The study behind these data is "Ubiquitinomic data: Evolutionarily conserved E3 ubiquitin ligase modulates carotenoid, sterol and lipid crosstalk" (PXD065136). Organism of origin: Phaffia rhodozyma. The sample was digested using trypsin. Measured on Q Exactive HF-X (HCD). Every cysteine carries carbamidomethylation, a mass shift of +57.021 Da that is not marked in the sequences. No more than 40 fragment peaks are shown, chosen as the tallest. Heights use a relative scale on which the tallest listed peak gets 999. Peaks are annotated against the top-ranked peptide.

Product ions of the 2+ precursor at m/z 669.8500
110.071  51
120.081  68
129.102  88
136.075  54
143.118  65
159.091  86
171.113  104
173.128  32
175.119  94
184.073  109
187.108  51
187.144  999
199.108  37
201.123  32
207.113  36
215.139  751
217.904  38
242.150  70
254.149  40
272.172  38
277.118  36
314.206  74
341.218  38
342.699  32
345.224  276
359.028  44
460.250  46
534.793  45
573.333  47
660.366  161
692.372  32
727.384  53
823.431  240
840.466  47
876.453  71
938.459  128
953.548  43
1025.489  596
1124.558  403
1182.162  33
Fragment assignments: y1 +R (175.12), y3 +GL (345.22), y4 +D (460.25), y5 +I (573.33), y6 +S (660.37), y7 +Y (823.43), y8 +D (938.46), y9 +S (1025.49), y10 +V (1124.56), b2 +TL (215.14), b3 +V (314.21), a2 (187.14), internal-GL-CO (143.12), internal-GL (171.11), internal-SI-CO (173.13), internal-VS (187.11), internal-SI (201.12), Y immonium (136.08)
Best candidate: TLVSDYSIDGLR, 99%
Theoretical neutral mass: 1337.6827 Da | Mass error: +2.1 ppm | Intensity explained: 79% | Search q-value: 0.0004 | Observed mass: 1337.685 Da | Residues the ladder does not order: T1-L2, G10-L11